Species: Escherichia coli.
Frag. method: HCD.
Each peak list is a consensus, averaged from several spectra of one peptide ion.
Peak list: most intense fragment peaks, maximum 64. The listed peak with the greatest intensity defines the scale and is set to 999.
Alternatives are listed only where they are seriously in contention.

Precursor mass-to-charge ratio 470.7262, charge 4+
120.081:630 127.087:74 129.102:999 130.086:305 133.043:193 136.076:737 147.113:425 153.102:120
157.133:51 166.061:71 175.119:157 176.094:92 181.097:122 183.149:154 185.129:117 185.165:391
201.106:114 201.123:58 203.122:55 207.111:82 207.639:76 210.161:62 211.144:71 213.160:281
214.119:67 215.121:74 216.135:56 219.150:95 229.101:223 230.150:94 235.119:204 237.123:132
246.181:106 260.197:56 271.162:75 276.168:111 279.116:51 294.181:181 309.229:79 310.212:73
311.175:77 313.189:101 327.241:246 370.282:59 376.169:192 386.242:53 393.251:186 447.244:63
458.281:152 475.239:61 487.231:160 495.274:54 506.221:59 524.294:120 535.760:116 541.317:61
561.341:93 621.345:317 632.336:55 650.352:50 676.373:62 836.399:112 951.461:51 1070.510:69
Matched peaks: 129.102 = y_1-H2O | 136.076 = Y immonium | 120.081 = F immonium | 147.113 = y_1 | 130.086 = y_1-NH3 | 133.043 = C(cam) immonium | 294.181 = y_2 | 487.231 = y_8(2+) | 535.760 = y_9(2+) | 836.399 = y_7 | 276.168 = y_2-H2O | 230.150 = b_2 | 561.341 = y_5 | 1070.510 = y_9 | 676.373 = y_6 | 632.336 = b_6-H2O | 386.242 = b_4 | 650.352 = b_6
Call: TKGVTYC[Carbamidomethyl]PHC[Carbamidomethyl]DGPLFK
Confidence in the match: confident, 99%
Modified residues: carbamidomethylation on C7 and carbamidomethylation on C10
Elemental formula: C83H126N22O24S2
Source protein: Alkyl hydroperoxide reductase subunit F (ahpF, P35340)
Order not shown by the fragments: T1-K2, G3-V4, T5-Y6, G12-L14